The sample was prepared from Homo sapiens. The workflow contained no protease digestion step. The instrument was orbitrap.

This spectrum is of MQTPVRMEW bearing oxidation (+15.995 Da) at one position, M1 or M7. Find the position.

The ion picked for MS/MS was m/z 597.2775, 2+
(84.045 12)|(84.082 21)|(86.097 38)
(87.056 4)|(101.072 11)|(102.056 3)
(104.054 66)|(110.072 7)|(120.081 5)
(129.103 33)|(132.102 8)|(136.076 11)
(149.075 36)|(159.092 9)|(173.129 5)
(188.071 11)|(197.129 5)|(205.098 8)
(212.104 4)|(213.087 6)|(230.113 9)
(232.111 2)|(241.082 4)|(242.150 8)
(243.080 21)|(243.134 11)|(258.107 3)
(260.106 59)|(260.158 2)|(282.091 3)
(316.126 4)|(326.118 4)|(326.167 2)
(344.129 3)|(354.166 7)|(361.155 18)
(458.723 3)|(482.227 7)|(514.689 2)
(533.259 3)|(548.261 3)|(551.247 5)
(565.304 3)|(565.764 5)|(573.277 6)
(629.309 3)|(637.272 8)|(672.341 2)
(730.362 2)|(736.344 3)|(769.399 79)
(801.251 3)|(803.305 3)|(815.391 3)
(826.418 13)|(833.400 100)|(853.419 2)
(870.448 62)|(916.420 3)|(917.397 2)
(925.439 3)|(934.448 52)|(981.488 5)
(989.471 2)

Answer: M7 (MQTPVRM(ox)EW). Placement on M7 fits b2+ at 260.106, y6+ at 833.400 and y7+ at 934.448; placement on M1 does not.

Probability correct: 99%
Assigned peaks: 84.045 imm. E-H2O; 101.072 imm. Q; 102.056 imm. E; 104.054 imm. M; 159.092 imm. W; 197.129 internal-PV; 205.098 y1+; 212.104 internal-QT-H2O; 230.113 internal-QT; 232.111 a2+; 243.080 b2-NH3+; 260.106 b2+; 316.126 y2-H2O+; 344.129 b3-NH3+; 361.155 b3+; 458.723 y7-H2O++; 573.277 y4-CH4SO+; 629.309 internal-PVRM(ox)E; 637.272 y4+; 736.344 y5+; 769.399 y6-CH4SO+; 815.391 y6-H2O+; 833.400 y6+; 870.448 y7-CH4SO+; 934.448 y7+